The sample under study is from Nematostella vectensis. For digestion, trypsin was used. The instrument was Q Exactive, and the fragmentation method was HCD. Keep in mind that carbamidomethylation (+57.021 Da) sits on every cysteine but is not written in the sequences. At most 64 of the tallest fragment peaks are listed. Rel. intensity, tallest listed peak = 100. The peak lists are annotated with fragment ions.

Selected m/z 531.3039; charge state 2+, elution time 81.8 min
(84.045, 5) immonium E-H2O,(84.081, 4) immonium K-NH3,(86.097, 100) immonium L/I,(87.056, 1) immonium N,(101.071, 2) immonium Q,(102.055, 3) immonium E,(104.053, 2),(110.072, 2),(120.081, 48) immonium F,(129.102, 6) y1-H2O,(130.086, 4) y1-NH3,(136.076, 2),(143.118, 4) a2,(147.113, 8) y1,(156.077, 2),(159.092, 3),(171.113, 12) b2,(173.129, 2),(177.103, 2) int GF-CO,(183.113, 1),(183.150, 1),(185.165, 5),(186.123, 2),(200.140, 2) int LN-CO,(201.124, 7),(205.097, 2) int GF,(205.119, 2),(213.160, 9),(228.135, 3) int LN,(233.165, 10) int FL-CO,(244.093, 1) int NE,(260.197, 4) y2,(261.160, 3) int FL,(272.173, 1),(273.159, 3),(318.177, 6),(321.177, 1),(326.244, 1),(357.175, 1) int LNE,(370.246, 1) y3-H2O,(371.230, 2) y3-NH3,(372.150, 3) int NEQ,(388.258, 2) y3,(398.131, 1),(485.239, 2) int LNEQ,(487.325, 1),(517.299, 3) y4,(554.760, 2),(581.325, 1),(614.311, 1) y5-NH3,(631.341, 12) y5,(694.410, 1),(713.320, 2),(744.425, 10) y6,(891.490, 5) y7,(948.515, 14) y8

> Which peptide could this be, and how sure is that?
IGFLNEQLK (0.99)

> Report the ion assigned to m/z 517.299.
The ion observed at m/z 517.299 is y4. It represents the last 4 residues (EQLK), charge 1+.